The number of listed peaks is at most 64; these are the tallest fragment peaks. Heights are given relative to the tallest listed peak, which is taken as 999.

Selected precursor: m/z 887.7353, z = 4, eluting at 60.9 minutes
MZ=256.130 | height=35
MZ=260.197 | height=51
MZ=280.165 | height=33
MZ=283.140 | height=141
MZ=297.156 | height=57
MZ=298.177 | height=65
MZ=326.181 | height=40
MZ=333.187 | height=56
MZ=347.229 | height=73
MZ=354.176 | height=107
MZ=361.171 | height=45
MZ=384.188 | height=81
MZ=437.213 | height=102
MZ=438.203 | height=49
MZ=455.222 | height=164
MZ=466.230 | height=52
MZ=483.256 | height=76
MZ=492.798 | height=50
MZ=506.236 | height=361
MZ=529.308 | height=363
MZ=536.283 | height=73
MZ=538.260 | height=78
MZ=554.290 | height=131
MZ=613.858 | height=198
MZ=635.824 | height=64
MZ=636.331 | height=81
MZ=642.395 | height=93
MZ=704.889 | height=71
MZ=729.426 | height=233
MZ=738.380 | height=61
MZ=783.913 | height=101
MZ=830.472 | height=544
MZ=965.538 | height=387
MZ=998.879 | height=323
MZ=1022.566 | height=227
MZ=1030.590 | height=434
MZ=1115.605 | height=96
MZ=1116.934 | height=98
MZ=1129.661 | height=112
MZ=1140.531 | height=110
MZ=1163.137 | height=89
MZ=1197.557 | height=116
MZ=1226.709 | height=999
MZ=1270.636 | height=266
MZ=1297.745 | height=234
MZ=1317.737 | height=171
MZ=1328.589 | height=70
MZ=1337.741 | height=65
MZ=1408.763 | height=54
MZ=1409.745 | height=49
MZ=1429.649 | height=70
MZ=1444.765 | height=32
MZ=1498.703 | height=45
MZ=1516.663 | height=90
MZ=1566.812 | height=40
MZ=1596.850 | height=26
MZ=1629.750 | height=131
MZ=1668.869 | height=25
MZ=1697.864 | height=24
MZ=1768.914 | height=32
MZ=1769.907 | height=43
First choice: VTGPQATTGTPLVTMRPASQAGKAPVTVTSLPASVR (good)
Modified residues: none | Chemical formula: C153H263N45O49S | Precursor mass error: -2.0 ppm | Share of listed intensity explained: 63% | Neutral mass: 3546.912 Da | Order not shown by the fragments: V1-Q5, T7-T10, P11-V13, T14-K23, T27-V28, P32-R36
Annotated peaks:
MZ=256.130 | height=35 | assignment=internal TGP
MZ=260.197 | height=51 | assignment=none
MZ=280.165 | height=33 | assignment=internal PVT-H2O
MZ=283.140 | height=141 | assignment=internal GPQ
MZ=297.156 | height=57 | assignment=internal PQA
MZ=298.177 | height=65 | assignment=internal PVT
MZ=326.181 | height=40 | assignment=none
MZ=333.187 | height=56 | assignment=none
MZ=347.229 | height=73 | assignment=none
MZ=354.176 | height=107 | assignment=internal GPQA
MZ=361.171 | height=45 | assignment=internal TTGT
MZ=384.188 | height=81 | assignment=internal TGPQ
MZ=437.213 | height=102 | assignment=none
MZ=438.203 | height=49 | assignment=none
MZ=455.222 | height=164 | assignment=internal PASQA
MZ=466.230 | height=52 | assignment=b5-NH3
MZ=483.256 | height=76 | assignment=b5
MZ=492.798 | height=50 | assignment=none
MZ=506.236 | height=361 | assignment=none
MZ=529.308 | height=363 | assignment=y5
MZ=536.283 | height=73 | assignment=b6-H2O
MZ=538.260 | height=78 | assignment=none
MZ=554.290 | height=131 | assignment=b6
MZ=613.858 | height=198 | assignment=y12++
MZ=635.824 | height=64 | assignment=none
MZ=636.331 | height=81 | assignment=none
MZ=642.395 | height=93 | assignment=y6
MZ=704.889 | height=71 | assignment=none
MZ=729.426 | height=233 | assignment=y7
MZ=738.380 | height=61 | assignment=b8-H2O
MZ=783.913 | height=101 | assignment=none
MZ=830.472 | height=544 | assignment=y8
MZ=965.538 | height=387 | assignment=none
MZ=998.879 | height=323 | assignment=y30+++
MZ=1022.566 | height=227 | assignment=y31+++
MZ=1030.590 | height=434 | assignment=y10
MZ=1115.605 | height=96 | assignment=none
MZ=1116.934 | height=98 | assignment=none
MZ=1129.661 | height=112 | assignment=y11
MZ=1140.531 | height=110 | assignment=none
MZ=1163.137 | height=89 | assignment=y23++
MZ=1197.557 | height=116 | assignment=none
MZ=1226.709 | height=999 | assignment=y12
MZ=1270.636 | height=266 | assignment=none
MZ=1297.745 | height=234 | assignment=y13
MZ=1317.737 | height=171 | assignment=y26++
MZ=1328.589 | height=70 | assignment=none
MZ=1337.741 | height=65 | assignment=none
MZ=1408.763 | height=54 | assignment=none
MZ=1409.745 | height=49 | assignment=none
MZ=1429.649 | height=70 | assignment=none
MZ=1444.765 | height=32 | assignment=b30-H2O++
MZ=1498.703 | height=45 | assignment=none
MZ=1516.663 | height=90 | assignment=none
MZ=1566.812 | height=40 | assignment=none
MZ=1596.850 | height=26 | assignment=none
MZ=1629.750 | height=131 | assignment=none
MZ=1668.869 | height=25 | assignment=none
MZ=1697.864 | height=24 | assignment=none
MZ=1768.914 | height=32 | assignment=none
MZ=1769.907 | height=43 | assignment=none

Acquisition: The sample analysed here came from Mus musculus. Sample conditions: material: nuclear extract; extract: GFP-trap immunoprecipitate. Proteolysis: trypsin. How were the spectra acquired? On Q Exactive HF-X, using HCD.